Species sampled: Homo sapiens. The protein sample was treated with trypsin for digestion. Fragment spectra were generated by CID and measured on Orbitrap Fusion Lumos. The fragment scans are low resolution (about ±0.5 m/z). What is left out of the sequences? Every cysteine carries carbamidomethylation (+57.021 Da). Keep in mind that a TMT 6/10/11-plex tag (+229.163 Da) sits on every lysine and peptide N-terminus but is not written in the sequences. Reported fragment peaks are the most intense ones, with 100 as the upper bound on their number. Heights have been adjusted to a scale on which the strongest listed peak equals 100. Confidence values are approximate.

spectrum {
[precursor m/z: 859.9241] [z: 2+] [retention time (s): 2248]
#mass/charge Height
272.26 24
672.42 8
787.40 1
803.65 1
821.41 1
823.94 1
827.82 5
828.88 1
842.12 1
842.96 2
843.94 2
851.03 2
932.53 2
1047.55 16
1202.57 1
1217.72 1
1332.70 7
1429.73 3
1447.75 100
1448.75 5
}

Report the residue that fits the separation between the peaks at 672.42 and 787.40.
For a gap of 114.98, the match is aspartate (D), with residue mass 115.03.

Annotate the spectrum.
y2+ +PR 272.26 | y6+ 672.42 | y7+ +D 787.40 | y11+ 1202.57 | b7+ 932.53 | b8+ +D 1047.55 | b10+ +GL 1217.72 | b11+ +D 1332.70 | b12+ +D 1447.75 | b12-H2O+ 1429.73 | precursor-H2O++ 851.03 | b12+ isotope 1448.75

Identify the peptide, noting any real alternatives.
  SLSGTQEDGLDDPR - 99%